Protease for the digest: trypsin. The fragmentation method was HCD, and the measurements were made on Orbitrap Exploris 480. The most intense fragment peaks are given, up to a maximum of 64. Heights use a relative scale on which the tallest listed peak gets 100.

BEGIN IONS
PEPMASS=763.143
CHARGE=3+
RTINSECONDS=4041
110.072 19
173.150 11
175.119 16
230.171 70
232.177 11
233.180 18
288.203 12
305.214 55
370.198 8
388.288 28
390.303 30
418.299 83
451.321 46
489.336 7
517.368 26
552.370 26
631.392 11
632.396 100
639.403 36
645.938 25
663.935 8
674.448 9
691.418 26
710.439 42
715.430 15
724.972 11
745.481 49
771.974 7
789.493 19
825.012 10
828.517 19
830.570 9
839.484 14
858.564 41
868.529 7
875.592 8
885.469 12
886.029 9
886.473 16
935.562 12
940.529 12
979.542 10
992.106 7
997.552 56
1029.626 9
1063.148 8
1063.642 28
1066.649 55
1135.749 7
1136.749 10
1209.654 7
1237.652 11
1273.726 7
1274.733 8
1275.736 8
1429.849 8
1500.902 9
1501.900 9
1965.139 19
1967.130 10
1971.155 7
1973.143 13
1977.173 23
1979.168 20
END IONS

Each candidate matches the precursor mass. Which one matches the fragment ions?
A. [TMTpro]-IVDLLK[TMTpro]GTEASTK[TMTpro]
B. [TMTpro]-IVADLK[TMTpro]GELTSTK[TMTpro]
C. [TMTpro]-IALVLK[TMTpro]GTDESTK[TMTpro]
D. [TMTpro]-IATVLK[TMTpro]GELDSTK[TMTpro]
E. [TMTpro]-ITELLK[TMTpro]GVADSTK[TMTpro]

A. b and y ions that find a matching peak: 24 for A, 9 for B, 8 for C, 8 for D and 7 for E.

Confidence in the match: secure, 99%
Fragment matches:
| m/z | ion |
|---|---|
| 305.21 | intact tag |
| 390.30 | a1 |
| 418.30 | b1 |
| 451.32 | y1 |
| 517.37 | b2 |
| 552.37 | y2 |
| 632.40 | b3 |
| 639.40 | y3 |
| 645.94 | b6 2+ |
| 674.45 | b7 2+ |
| 710.44 | y4 |
| 715.43 | y8 2+ |
| 724.97 | b8 2+ |
| 745.48 | b4 |
| 771.97 | y9 2+ |
| 789.49 | b9 2+ |
| 825.01 | b10 2+ |
| 828.52 | y10 2+ |
| 830.57 | a5 |
| 839.48 | y5 |
| 858.56 | b5 |
| 868.53 | b11 2+ |
| 886.03 | y11 2+ |
| 935.56 | y12 2+ |
| 940.53 | y6 |
| 979.54 | y7-H2O |
| 997.55 | y7 |
| 1429.85 | y8 |